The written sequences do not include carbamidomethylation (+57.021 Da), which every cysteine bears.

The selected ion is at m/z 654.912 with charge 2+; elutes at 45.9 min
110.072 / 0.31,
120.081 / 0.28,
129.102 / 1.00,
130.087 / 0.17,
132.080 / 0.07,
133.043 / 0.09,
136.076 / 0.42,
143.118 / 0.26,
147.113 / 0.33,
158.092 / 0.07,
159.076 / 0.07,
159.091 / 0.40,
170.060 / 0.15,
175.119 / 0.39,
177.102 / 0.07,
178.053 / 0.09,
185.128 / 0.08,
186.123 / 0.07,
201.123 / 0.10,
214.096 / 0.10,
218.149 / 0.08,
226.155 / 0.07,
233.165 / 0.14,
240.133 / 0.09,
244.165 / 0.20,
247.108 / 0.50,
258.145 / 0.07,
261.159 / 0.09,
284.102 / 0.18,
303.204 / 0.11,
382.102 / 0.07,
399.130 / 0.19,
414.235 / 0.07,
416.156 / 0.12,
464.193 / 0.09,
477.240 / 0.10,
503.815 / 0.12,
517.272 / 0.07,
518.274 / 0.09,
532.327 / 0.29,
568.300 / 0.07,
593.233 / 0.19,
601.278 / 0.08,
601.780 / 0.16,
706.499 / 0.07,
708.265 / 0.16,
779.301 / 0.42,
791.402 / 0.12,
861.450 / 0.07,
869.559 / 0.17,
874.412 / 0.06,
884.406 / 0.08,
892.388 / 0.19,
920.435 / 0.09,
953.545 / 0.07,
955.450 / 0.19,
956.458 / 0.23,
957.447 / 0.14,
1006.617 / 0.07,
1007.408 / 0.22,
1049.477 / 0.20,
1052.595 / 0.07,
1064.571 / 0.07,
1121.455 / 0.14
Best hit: ILRPIIYHGVK (98%)
Modifications: none; Elemental formula: C63H105N17O13; Calculated mass: 1307.8078 Da; Explained intensity: 29%; Cleavages seen: 5 of 10; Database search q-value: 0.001; Neutral mass: 1307.809 Da
Fragment assignments: 110.072 [Imm-H] | 129.102 [y1-H2O] | 130.087 [y1-NH3] | 136.076 [Imm-Y] | 147.113 [y1] | 303.204 [y3] | 503.815 [b8++] | 532.327 [b9++] | 706.499 [b6] | 869.559 [b7] | 1006.617 [b8]
Probably mixed in: WNDIADECER, 2+, precursor 654.27. Ions: 175.119 [y1] | 416.156 [b3] | 464.193 [y3] | 593.233 [y4] | 708.265 [y5] | 779.301 [y6] | 892.388 [y7] | 1007.408 [y8] | 1121.455 [y9]

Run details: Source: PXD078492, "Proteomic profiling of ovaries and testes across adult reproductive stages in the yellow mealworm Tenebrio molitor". Organism: Tenebrio molitor. The study profiles the proteomes of adult yellow mealworm gonads to follow reproductive ageing. Ovaries and testes were taken from one eclosion cohort at 1, 20 and 50 days after eclosion: newly emerged adults, peak oviposition and post-peak. Experimental condition: material: ovary; time: 1 days post-eclosion. Peptides were produced with trypsin as the protease. Spectra were recorded on Q Exactive HF using HCD fragmentation.